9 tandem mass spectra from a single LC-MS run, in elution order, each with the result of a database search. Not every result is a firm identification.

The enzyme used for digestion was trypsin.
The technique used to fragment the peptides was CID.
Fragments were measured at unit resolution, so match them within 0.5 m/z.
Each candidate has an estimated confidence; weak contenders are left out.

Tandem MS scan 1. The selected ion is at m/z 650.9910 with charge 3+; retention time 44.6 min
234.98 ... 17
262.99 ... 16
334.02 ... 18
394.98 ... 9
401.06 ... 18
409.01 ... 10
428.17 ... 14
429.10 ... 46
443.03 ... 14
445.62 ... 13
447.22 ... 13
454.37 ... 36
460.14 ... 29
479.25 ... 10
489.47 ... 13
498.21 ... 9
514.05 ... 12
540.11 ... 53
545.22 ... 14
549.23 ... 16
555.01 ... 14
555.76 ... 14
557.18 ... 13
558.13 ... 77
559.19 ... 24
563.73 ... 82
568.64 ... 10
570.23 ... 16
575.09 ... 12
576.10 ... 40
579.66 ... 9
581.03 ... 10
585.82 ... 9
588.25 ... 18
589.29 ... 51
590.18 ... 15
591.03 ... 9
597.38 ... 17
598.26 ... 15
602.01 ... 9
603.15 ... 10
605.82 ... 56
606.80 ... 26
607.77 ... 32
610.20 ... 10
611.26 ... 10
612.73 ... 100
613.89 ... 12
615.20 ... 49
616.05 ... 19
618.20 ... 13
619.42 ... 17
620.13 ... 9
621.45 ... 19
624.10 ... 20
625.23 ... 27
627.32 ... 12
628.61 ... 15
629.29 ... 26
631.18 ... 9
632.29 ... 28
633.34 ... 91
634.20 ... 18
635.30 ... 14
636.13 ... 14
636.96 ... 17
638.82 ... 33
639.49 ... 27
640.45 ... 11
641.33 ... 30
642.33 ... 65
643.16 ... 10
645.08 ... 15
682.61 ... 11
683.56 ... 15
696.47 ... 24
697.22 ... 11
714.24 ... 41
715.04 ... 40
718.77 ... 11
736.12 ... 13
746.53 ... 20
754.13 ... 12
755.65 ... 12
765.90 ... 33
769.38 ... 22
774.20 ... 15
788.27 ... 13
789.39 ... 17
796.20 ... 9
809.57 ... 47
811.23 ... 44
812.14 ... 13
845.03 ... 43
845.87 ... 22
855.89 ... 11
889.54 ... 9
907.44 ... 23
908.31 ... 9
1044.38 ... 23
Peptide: DFASCHLAQAPNHVVVSR
Confidence: high
Lower-ranked matches: none in contention
Peaks accounted for: b3 (334.02), y8++ (454.37), y4 (460.14), y15+++ (540.11), y16+++ (563.73), y11++ (589.29), y17+++ (612.73), b12++ (628.61), y6 (696.47), y13++ (714.24), b14++ (746.53), y14++ (765.90), b7 (774.20), b15++ (796.20), y15++ (809.57), y16++ (845.03), y8 (907.44), y8 isotope (908.31), b10 (1044.38)

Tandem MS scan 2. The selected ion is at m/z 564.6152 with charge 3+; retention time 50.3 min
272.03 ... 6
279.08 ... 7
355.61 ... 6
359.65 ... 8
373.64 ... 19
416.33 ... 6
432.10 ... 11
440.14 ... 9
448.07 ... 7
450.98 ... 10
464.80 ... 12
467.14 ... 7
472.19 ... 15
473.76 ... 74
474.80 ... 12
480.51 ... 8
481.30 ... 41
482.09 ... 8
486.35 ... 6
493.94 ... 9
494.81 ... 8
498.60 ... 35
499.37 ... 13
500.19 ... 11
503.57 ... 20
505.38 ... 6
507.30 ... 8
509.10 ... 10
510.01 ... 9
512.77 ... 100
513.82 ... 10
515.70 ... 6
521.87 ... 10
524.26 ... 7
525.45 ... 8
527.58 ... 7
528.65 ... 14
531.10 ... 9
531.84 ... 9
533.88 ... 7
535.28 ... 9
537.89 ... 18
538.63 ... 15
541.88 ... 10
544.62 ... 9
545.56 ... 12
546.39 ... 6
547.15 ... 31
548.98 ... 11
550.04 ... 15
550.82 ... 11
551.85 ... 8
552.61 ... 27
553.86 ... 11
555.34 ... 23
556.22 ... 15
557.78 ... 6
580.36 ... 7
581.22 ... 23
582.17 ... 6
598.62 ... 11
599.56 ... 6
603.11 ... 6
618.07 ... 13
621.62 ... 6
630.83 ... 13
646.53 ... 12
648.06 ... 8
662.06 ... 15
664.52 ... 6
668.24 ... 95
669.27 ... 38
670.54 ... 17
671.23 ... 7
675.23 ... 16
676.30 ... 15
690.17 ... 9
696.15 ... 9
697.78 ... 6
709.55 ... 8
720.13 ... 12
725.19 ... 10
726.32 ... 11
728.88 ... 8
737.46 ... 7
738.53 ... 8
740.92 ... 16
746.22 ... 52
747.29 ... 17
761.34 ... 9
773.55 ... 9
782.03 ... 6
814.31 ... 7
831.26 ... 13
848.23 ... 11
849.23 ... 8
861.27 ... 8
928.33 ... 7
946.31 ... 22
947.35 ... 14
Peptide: KALSSMGAN[Deamidated]YSSYLAK
Confidence: high
Lower-ranked matches: none in contention
Peaks accounted for: b8++ (373.64), y8++ (473.76), y9++ (509.10), b10++ (512.77), y10++ (537.89), b11-H2O++ (547.15), y5 (581.22), y5 isotope (582.17), y11++ (603.11), y6 (668.24), y6 isotope (669.27), b7 (675.23), y13++ (690.17), b8 (746.22), b8 isotope (747.29), y7-NH3 (814.31), y7 (831.26), b9 (861.27), y8-H2O (928.33), y8 (946.31), y8 isotope (947.35)

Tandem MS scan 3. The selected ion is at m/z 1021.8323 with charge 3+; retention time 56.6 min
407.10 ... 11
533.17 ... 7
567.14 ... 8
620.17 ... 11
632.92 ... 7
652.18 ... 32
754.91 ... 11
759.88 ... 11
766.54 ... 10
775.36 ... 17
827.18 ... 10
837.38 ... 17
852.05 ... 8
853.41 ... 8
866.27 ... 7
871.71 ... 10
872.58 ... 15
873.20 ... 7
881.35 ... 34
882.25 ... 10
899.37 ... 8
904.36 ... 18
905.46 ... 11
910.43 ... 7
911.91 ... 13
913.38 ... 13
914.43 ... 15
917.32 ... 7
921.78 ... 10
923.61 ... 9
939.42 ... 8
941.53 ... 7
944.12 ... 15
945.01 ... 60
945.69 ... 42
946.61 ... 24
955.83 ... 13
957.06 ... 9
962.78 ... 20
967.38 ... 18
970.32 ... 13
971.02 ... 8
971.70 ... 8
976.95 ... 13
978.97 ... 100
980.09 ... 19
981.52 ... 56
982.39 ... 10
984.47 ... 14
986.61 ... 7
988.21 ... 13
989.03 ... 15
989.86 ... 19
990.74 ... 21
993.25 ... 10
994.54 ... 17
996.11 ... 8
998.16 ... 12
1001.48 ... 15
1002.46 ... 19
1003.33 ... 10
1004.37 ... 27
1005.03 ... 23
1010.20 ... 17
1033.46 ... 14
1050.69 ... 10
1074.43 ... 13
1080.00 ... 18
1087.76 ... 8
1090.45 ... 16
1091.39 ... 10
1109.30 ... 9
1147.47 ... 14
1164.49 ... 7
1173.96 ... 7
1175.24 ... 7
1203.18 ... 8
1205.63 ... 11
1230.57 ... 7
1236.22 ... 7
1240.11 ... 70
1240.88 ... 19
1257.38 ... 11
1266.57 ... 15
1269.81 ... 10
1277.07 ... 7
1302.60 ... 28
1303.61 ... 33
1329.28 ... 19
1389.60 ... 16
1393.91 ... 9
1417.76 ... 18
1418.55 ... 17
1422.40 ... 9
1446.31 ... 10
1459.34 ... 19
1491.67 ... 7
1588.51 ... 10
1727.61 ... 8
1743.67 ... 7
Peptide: QTPEEPPKEAPPEDQ[Deamidated]SPTAEEPTGIFLK
Confidence: low
Lower-ranked matches: QTPEEPPKEAPPEDQSPTAEEPTGIFLK selected as M+1 (very low)
Peaks accounted for (best match): y3 (407.10), b5-H2O (567.14), y12++ (652.18), y14++ (759.88), y7 (775.36), y23+++ (827.18), b16++ (881.35), y8 (904.36), y8 isotope (905.46), y26+++ (945.69), y18++ (978.97), y9 (1033.46), b10-NH3 (1090.45), b10-NH3 isotope (1091.39), y11 (1205.63), y23++ (1240.11), y12 (1302.60), b25++ (1329.28), y13 (1389.60), y26++ (1417.76), b27++ or y27-H2O++ (1459.34), b16-H2O (1743.67)

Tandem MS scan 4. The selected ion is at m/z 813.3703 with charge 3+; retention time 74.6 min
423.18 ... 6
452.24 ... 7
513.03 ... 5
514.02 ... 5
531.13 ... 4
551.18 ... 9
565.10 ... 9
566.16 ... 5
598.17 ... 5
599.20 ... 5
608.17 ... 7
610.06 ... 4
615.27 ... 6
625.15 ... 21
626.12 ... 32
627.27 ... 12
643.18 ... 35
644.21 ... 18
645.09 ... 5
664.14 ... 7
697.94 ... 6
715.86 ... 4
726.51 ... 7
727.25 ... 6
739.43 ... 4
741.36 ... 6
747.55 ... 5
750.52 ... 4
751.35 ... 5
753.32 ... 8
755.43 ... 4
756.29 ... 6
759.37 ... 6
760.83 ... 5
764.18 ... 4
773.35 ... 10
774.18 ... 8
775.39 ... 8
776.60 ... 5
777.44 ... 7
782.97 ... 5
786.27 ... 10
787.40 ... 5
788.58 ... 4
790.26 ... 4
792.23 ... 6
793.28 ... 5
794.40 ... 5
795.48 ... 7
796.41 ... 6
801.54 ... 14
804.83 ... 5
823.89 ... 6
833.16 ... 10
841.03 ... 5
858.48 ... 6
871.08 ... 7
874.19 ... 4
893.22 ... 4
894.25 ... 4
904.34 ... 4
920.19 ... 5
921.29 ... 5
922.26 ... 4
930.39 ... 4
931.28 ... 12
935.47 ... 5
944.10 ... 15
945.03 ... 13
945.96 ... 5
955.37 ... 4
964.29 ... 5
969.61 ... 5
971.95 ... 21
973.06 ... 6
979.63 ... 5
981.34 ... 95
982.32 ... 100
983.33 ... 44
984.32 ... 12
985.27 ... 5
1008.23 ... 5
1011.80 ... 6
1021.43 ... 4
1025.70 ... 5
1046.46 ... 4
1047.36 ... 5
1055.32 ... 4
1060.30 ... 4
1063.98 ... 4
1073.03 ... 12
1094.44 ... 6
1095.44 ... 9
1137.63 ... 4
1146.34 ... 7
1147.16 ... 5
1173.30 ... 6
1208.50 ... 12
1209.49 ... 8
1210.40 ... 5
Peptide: AGAEGSSN[Deamidated]VFSM[Oxidation]FDQTQIQEFK
Confidence: medium
Lower-ranked matches: AGAEGSSNVFSM[Oxidation]FDQTQIQEFK selected as M+1 (very low); AGAEGSSNVFSM[Oxidation]FDQ[Deamidated]TQIQEFK (very low)
Peaks accounted for (best match): y3 (423.18), y4 (551.18), b13-H2O++ (643.18), b15++ (773.35), y13++ (833.16), y8 (1021.43), b20++ (1073.03)

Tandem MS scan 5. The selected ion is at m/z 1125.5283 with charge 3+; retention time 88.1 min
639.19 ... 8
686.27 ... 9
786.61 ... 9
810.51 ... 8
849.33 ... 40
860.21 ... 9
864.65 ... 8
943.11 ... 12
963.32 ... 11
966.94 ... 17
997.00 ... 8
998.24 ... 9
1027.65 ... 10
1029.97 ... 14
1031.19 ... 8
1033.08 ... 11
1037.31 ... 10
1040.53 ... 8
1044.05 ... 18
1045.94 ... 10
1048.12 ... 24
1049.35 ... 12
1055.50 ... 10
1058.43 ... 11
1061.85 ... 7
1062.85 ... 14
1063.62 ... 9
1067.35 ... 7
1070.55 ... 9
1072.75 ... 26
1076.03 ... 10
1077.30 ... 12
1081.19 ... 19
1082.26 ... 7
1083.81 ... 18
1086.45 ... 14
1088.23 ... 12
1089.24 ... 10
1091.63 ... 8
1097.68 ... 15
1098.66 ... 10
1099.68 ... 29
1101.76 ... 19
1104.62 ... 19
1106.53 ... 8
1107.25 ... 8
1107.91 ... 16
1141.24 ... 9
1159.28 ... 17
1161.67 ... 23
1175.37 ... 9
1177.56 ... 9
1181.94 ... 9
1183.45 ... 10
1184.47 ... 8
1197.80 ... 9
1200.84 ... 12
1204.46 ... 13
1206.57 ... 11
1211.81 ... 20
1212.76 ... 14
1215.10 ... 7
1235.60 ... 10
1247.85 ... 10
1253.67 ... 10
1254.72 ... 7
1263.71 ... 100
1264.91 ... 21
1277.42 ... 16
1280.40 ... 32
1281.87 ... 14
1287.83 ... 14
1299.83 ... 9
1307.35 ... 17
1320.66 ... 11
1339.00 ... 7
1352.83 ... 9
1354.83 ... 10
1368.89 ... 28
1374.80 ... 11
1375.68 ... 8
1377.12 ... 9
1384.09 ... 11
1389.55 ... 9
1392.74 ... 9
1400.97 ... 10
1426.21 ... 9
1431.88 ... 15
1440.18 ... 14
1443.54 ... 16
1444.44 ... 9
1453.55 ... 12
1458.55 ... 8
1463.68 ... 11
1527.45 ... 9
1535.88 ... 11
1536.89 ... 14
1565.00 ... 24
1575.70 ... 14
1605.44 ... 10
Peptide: KPQN[Deamidated]GIPLPPQIFNEEQYC[Carbamidomethyl]GDFDSFFSAK
Confidence: fairly high
Lower-ranked matches: KPQ[Deamidated]NGIPLPPQIFNEEQYC[Carbamidomethyl]GDFDSFFSAK (very low)
Peaks accounted for (best match): b6 (639.19), y6 (686.27), b8 (849.33), y17++ (1045.94), b18++ (1048.12), y20++ (1215.10), y21++ (1263.71), y11 (1280.40), b22++ (1287.83), y23++ (1368.89), b13 (1431.88), y12 (1443.54), y12 isotope (1444.44), b26++ (1535.88)

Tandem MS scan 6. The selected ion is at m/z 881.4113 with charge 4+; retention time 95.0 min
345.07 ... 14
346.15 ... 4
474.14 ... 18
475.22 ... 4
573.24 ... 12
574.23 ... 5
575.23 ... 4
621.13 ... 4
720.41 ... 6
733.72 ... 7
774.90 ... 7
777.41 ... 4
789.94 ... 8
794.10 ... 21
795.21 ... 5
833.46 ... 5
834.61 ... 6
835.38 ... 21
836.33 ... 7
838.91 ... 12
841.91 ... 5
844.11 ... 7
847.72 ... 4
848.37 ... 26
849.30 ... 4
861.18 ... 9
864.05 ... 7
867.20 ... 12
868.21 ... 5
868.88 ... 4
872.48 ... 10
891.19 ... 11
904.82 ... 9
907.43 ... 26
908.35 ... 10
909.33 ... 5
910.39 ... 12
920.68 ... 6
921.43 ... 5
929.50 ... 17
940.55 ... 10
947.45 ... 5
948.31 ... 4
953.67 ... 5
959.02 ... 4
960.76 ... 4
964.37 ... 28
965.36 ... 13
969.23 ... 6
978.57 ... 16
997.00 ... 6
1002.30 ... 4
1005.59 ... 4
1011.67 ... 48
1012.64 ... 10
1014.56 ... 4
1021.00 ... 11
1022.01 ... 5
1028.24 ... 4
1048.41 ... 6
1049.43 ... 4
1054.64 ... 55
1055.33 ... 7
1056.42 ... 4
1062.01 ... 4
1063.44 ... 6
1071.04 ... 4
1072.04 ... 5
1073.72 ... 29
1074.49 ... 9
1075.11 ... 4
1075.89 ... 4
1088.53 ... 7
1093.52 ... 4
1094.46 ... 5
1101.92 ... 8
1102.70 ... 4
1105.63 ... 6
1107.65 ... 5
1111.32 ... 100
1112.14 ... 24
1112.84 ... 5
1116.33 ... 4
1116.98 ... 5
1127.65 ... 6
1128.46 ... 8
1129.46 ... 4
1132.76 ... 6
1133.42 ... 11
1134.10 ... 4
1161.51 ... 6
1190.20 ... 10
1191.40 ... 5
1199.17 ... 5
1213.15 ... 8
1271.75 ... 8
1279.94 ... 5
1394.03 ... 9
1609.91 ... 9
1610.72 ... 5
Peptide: IEFEQFLPM[Oxidation]MQ[Deamidated]AISNNKDQGGYEDFVEGLR
Confidence: very low
Lower-ranked matches: IEFEQFLPMM[Oxidation]Q[Deamidated]AISNNKDQGGYEDFVEGLR (very low); IEFEQ[Deamidated]FLPM[Oxidation]MQAISNNKDQGGYEDFVEGLR (very low); IEFEQFLPM[Oxidation]MQAISN[Deamidated]NKDQGGYEDFVEGLR (very low)
Peaks accounted for (best match): y3 (345.07), y4 (474.14), y4 isotope (475.22), y5 (573.24), y5 isotope (574.23), y6 (720.41), y7 (835.38), y7 isotope (836.33), y15++ (864.05), b7 (907.43), b7 isotope (908.35), y24+++ (910.39), y8 (964.37), y8 isotope (965.36), y18++ (1021.00), b9-H2O (1133.42), b22++ (1279.94)

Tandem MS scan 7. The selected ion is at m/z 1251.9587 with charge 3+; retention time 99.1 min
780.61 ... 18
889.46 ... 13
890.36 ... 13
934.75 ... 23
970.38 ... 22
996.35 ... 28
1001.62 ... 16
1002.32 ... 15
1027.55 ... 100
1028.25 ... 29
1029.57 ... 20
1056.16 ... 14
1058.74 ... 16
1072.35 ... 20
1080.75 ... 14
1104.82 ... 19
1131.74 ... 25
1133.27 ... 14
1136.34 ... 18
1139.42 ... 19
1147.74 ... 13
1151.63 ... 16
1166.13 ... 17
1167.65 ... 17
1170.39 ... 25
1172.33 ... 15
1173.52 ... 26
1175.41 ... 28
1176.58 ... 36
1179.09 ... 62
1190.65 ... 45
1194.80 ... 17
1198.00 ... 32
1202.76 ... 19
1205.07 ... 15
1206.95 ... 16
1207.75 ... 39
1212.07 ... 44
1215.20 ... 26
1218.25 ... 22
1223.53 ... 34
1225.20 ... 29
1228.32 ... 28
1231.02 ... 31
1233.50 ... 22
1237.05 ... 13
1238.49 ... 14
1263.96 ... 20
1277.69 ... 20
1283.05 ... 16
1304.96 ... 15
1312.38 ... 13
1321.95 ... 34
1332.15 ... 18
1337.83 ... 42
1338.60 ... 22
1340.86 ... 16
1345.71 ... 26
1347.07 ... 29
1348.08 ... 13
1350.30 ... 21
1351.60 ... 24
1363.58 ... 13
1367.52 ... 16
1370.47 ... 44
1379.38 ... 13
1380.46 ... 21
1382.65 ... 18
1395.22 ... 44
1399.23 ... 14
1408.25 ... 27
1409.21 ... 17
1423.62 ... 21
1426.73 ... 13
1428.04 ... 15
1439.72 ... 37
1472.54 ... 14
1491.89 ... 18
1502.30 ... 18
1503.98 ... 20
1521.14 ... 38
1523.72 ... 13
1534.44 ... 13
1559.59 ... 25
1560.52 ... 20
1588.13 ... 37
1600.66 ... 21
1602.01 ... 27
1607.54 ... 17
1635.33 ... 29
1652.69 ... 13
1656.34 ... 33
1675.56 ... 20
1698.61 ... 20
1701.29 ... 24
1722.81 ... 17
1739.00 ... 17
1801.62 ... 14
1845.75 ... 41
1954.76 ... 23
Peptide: LNALNGLLEGSNSLSC[Carbamidomethyl]VSSELTDTSYGPNLLEGLSK selected as M+1
Confidence: low
Lower-ranked matches: none in contention
Peaks accounted for: y9 (970.38), y10 (1027.55), y22++ (1179.09), y11 (1190.65), y12 (1277.69), b26++ (1363.58), y27++ (1408.25), b32++ (1675.56)

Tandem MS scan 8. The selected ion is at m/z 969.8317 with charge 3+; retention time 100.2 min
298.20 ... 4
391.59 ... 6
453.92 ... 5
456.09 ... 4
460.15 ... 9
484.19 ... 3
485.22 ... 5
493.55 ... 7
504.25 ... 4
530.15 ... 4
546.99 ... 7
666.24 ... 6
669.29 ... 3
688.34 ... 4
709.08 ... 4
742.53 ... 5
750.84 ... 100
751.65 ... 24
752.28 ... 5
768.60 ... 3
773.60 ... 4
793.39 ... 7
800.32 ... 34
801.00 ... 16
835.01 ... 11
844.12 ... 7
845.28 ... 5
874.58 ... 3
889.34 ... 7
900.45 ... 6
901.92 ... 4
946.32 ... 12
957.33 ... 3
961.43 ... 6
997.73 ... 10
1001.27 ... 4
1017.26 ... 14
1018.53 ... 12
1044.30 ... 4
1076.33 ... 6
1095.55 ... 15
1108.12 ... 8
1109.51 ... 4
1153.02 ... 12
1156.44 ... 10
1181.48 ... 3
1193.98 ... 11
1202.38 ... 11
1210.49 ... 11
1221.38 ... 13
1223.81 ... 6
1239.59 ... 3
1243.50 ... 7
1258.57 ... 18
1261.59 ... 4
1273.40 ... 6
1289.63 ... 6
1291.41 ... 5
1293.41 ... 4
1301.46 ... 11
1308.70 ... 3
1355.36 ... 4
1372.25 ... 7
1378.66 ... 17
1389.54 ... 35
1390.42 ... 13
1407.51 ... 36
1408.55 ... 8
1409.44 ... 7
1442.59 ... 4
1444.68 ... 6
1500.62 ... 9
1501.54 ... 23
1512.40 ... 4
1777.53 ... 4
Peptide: GLYGINEDVFLSVPC[Carbamidomethyl]ILGQN[Deamidated]GISDVVK
Confidence: medium
Lower-ranked matches: GLYGINEDVFLSVPC[Carbamidomethyl]ILGQ[Deamidated]NGISDVVK (very low)
Peaks accounted for (best match): y4 (460.15), b5 (504.25), y5-NH3 (530.15), y5 (546.99), y14++ (750.84), y15++ (800.32), y16-H2O++ (835.01), b16++ (889.34), y17++ (900.45), b17++ (946.32), b9 (961.43), y10 (1017.26), y22-NH3++ or y22-H2O++ (1193.98), y22++ (1202.38), b11 (1221.38), y12 (1243.50), b12-NH3 (1291.41), b13-H2O (1389.54), b13-H2O isotope (1390.42), b13 (1407.51), b13 isotope (1408.55), y14 (1500.62)

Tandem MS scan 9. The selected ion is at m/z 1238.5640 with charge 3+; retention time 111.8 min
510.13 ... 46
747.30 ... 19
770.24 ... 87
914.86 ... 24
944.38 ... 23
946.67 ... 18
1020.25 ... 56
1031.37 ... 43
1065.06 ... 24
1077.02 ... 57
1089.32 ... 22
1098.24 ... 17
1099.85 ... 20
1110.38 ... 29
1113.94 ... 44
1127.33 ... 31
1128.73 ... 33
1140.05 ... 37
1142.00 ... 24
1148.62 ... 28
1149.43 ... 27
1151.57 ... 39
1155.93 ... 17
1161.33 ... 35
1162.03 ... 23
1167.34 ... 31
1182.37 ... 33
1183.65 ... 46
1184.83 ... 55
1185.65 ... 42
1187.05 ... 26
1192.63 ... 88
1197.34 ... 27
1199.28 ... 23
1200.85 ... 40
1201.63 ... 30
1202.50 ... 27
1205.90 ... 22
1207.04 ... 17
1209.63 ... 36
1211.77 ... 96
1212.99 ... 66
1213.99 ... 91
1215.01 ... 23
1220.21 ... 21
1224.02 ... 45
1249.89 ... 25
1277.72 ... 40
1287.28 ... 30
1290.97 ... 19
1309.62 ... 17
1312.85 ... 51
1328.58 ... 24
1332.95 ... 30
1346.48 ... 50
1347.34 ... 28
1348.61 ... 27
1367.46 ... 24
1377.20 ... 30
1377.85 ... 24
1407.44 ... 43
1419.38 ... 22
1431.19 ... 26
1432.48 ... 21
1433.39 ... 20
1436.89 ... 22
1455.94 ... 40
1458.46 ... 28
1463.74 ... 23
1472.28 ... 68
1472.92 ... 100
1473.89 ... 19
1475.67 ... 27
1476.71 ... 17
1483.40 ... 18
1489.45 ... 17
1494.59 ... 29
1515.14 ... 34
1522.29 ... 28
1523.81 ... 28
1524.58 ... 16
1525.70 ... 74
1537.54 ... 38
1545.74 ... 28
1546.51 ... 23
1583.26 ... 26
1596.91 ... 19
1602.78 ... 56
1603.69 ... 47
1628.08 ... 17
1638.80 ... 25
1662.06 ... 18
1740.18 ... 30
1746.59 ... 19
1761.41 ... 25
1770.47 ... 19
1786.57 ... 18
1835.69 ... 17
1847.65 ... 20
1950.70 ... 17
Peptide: FMLNGALTIGTMDGANVEMAEEAGEENFFIFGMR selected as M+1
Confidence: medium
Lower-ranked matches: FMLN[Deamidated]GALTIGTMDGANVEMAEEAGEENFFIFGMR (very low); FMLNGALTIGTMDGAN[Deamidated]VEMAEEAGEENFFIFGMR (very low)
Peaks accounted for (best match): y4 (510.13), b7 (747.30), y6 (770.24), b9-NH3 (944.38), y8 (1031.37), y19++ (1110.38), b22++ (1148.62), y11-H2O (1328.58), y11 (1346.48), y11 isotope (1347.34), b28++ (1472.28), b15-H2O (1475.67), b15-H2O isotope (1476.71), y27++ (1483.40), b29++ (1545.74), y15 (1746.59), b18 (1835.69)